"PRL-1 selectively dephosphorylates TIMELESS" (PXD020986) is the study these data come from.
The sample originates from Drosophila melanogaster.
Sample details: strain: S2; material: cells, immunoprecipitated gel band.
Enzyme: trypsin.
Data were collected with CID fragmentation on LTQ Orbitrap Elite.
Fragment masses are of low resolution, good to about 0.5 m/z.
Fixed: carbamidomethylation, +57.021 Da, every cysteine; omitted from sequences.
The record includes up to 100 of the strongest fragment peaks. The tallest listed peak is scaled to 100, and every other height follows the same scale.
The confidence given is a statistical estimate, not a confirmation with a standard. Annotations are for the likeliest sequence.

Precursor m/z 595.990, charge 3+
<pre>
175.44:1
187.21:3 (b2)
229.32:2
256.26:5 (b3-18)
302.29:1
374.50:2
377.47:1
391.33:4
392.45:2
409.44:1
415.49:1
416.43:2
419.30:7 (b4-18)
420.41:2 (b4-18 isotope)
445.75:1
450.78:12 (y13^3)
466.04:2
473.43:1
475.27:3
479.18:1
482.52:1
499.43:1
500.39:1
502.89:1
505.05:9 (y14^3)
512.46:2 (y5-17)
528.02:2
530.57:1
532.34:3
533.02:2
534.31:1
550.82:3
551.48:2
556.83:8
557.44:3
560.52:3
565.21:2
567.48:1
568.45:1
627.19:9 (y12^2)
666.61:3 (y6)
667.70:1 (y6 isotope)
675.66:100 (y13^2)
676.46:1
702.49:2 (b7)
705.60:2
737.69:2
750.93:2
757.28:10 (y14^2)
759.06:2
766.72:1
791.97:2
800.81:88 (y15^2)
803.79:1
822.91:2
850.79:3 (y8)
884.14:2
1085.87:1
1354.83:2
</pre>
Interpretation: SVSYPAPAYLAHLVAAR (0.99)
Modifications: none; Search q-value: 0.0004; Residues the ladder does not order: S1-V2, A6-P7, A8-Y9, L10-A11, H12-R17